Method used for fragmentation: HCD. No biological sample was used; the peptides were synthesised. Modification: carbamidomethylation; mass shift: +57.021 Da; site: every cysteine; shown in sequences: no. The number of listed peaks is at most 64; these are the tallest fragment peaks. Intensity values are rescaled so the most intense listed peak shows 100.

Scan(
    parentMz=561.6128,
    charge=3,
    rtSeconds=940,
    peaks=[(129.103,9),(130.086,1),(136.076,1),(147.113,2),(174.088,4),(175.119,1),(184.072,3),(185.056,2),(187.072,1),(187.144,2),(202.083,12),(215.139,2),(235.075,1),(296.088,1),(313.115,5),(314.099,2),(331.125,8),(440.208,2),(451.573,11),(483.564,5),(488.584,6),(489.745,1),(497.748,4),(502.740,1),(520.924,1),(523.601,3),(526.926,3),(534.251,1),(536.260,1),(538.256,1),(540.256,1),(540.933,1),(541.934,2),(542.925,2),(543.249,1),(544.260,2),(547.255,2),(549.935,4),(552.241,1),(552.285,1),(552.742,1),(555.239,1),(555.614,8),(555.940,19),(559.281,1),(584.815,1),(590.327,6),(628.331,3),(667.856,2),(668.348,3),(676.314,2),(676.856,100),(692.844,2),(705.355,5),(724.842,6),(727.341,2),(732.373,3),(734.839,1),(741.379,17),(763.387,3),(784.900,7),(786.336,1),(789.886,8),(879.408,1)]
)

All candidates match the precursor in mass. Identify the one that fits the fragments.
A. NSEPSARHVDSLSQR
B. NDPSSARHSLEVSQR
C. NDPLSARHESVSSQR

A. In terms of matched b and y ions, the counts are 14 for A, 2 for B and 3 for C.

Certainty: secure
Peak labels:
175.119,y1
590.327,y5
705.355,y6
584.815,y10++
628.331,y11++
676.856,y12++
451.573,y12+++
741.379,y13++
784.900,y14++
523.601,y14+++
202.083,b2
331.125,b3
879.408,b8
440.208,b8++
489.745,b9++
547.255,b10++
667.856,y12-H2O++
668.348,y12-NH3++
732.373,y13-H2O++
184.072,b2-H2O
185.056,b2-NH3
313.115,b3-H2O
314.099,b3-NH3
538.256,b10-H2O++
174.088,a2
555.614,parent-H2O+++
555.940,parent-NH3+++